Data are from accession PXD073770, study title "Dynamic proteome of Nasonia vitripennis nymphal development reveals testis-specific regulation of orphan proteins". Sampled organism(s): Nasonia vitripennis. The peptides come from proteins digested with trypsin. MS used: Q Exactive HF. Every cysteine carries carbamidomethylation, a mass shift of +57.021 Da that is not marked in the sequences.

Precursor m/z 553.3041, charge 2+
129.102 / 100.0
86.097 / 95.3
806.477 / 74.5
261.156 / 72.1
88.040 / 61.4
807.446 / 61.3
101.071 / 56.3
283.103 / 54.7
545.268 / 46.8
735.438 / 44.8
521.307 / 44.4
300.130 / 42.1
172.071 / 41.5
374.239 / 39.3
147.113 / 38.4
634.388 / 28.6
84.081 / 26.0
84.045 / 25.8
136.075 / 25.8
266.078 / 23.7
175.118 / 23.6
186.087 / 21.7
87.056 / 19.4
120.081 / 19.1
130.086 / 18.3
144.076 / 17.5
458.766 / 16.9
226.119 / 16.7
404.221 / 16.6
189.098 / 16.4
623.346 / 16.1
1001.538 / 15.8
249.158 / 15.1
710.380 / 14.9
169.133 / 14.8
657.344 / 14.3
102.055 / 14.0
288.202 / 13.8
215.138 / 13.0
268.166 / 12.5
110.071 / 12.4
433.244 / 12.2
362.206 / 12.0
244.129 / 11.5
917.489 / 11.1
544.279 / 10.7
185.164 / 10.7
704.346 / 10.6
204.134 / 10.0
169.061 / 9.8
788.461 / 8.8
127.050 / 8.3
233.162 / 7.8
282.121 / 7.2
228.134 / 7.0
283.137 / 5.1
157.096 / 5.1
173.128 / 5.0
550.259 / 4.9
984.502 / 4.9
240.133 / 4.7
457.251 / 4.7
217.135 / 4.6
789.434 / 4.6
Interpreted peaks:
imm. Q-NH3: 84.045
imm. K-NH3: 84.081
imm. L/I: 86.097
a1+: 87.056
imm. Q: 101.071
imm. F: 120.081
y1-H2O+: 129.102
y1-NH3+: 130.086
a2+: 144.076
y1+: 147.113
b2+: 172.071
internal-GQ: 186.087
internal-TL: 215.138
internal-IN: 228.134
y2-NH3+: 244.129
y2+: 261.156
b3-H2O+: 282.121
b3-NH3+: 283.103
b3+: 300.130
internal-TLF: 362.206
y3+: 374.239
internal-ATLF: 433.244
y8-H2O++: 458.766
y4+: 521.307
y5+: 634.388
y6+: 735.438
y7-H2O+: 788.461
y7+: 806.477
Potential peptides:
1. NGQATLFINK [confident, 99%]
Theoretical neutral mass: 1104.5928 Da; Bond coverage: 8 of 9; Observed mass: 1104.594 Da